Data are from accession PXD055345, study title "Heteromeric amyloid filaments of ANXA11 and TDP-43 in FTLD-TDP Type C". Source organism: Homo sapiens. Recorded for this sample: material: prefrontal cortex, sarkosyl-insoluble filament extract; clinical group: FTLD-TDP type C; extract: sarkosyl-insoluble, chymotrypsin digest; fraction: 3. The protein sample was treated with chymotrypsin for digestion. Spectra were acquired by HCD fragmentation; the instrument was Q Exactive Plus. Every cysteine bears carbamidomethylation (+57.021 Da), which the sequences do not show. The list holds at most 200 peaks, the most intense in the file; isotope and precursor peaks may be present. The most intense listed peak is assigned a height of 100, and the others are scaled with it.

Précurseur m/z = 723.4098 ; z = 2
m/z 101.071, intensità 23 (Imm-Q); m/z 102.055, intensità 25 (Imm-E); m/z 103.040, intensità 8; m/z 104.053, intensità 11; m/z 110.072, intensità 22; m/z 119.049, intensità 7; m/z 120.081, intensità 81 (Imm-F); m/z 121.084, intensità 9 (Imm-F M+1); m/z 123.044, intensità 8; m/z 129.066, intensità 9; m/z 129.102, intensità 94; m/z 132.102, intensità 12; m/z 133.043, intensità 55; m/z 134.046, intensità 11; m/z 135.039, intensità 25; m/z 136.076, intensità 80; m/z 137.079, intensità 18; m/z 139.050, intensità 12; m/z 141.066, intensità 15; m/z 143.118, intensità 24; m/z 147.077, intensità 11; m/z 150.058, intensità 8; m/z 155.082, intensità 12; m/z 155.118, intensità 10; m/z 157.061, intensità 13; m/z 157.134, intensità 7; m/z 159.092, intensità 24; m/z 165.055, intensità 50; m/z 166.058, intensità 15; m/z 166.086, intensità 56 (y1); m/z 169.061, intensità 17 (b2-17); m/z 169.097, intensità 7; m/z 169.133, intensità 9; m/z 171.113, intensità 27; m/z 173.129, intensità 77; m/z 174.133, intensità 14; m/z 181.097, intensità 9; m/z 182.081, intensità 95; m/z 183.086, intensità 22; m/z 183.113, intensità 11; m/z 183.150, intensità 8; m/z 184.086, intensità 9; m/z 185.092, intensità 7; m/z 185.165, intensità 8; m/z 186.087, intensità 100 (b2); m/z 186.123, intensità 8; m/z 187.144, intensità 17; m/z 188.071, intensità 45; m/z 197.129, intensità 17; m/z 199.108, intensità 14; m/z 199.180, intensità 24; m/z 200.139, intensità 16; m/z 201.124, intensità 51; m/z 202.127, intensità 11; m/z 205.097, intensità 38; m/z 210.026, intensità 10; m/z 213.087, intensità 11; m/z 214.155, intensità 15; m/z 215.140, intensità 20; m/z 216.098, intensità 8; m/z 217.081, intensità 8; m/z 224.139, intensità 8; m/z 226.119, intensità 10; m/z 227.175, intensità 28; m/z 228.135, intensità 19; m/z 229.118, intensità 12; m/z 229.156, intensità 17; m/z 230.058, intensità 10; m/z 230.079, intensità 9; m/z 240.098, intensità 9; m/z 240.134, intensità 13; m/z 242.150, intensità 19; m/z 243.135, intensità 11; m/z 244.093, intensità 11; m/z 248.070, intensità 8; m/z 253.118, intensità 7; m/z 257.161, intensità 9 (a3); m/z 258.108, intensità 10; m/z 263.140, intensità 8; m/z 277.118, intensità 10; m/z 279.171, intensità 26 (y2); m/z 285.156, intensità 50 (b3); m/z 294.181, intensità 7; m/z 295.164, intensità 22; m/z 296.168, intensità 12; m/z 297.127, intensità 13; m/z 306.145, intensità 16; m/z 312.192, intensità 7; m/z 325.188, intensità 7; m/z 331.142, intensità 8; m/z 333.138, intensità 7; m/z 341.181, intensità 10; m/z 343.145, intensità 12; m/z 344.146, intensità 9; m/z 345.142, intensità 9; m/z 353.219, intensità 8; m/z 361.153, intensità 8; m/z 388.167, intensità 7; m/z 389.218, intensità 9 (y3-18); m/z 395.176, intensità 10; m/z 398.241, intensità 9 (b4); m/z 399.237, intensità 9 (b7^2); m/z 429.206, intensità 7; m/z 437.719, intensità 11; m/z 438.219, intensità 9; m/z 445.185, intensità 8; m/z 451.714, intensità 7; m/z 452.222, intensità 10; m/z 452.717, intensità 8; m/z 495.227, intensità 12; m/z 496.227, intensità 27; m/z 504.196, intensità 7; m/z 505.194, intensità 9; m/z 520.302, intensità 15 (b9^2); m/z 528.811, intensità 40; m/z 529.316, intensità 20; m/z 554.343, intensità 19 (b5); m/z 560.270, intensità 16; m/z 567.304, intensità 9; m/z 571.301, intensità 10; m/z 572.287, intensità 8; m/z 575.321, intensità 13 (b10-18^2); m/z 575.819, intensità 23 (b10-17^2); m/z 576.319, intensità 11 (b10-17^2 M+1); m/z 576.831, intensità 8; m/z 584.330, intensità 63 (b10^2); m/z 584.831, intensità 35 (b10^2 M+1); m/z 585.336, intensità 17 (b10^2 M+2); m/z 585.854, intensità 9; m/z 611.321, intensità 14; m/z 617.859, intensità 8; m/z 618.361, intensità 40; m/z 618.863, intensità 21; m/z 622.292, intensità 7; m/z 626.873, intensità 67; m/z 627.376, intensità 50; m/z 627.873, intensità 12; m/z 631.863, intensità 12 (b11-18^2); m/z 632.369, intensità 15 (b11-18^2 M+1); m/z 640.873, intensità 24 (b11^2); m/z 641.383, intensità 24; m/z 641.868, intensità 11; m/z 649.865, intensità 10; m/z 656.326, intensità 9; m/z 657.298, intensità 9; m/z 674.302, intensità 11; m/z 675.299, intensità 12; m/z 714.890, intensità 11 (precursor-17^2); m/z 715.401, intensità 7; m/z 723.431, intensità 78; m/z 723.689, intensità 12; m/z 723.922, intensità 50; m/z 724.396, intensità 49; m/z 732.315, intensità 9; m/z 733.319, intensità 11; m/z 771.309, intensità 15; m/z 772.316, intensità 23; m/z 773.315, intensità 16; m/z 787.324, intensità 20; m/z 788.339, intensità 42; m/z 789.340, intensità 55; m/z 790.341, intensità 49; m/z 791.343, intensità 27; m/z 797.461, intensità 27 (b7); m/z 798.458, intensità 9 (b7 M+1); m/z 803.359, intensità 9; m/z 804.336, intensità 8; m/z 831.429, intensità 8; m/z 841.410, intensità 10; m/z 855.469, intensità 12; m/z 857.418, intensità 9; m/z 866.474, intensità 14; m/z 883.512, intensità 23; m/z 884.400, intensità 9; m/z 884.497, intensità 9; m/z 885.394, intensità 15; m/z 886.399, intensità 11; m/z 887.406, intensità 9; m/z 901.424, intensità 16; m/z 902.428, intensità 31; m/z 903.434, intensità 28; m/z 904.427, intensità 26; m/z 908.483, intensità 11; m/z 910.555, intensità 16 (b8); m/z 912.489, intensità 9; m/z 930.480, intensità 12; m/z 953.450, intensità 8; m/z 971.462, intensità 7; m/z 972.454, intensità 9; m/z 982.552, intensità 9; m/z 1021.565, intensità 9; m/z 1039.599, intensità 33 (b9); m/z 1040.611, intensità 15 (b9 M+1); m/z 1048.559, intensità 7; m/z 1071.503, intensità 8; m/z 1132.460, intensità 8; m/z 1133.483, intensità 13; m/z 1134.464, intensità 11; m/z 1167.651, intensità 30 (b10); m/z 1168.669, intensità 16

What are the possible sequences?
ANVIRKDLEQIF [confident, 99%]

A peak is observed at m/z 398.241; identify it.
The m/z 398.241 peak is b4, meaning the first 4 residues (ANVI), charge 1+.

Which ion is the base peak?
The peak at m/z 186.087 is b2: the first 2 residues (AN), charge 1+.

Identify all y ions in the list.
y1 and y2.

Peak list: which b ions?
b2, b3, b4, b5, b7, b8, b9, b10 and b11.